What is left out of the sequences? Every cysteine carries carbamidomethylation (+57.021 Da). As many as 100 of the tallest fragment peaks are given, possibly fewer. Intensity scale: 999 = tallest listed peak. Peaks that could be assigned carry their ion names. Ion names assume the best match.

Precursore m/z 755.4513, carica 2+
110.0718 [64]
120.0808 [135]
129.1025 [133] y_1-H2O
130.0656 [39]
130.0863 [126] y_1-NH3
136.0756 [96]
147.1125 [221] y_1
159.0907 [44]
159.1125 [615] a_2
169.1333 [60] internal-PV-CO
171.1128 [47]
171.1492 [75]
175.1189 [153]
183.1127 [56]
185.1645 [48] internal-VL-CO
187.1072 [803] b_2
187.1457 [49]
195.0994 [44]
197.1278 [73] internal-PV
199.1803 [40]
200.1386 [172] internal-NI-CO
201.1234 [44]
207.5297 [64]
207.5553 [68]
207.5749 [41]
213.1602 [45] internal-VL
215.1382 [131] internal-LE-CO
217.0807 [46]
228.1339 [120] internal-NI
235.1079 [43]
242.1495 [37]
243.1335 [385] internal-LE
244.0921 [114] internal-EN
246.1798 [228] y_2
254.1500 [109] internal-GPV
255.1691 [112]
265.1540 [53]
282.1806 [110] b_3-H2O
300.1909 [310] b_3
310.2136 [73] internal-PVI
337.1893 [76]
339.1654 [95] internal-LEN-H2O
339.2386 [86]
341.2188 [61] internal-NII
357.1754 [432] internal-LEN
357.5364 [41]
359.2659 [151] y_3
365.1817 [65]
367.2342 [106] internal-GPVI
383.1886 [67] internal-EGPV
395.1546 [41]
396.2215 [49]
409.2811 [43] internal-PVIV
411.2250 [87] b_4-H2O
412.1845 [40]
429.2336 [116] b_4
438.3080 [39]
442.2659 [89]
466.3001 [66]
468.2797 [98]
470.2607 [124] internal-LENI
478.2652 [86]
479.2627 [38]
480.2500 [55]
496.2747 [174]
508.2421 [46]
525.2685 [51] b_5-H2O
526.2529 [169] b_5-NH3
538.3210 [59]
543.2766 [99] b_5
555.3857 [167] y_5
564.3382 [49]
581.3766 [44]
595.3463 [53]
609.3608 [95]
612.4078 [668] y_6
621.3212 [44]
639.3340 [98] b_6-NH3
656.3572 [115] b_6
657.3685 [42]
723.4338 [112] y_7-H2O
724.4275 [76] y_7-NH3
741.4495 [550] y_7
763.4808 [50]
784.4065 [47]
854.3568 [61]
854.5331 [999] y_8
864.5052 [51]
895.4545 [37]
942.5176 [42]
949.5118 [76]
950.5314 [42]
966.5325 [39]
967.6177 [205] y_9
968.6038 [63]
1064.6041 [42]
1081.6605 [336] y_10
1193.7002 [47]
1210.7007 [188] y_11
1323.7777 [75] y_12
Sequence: SVLENIIEGPVIVK (99%)
Modifications: none
Molecular formula: C69H120N16O21
Calculated monoisotopic mass: 1508.8814 Da
Mass error: +4.4 ppm
Explained intensity: 73%
Cleavages seen: 11 of 13
Observed mass: 1508.888 Da
Residues the ladder does not order: S1-V2, P10-V11

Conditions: Proteins were proteolysed with trypsin. For these measurements the instrument was Q Exactive and fragmentation was done by HCD.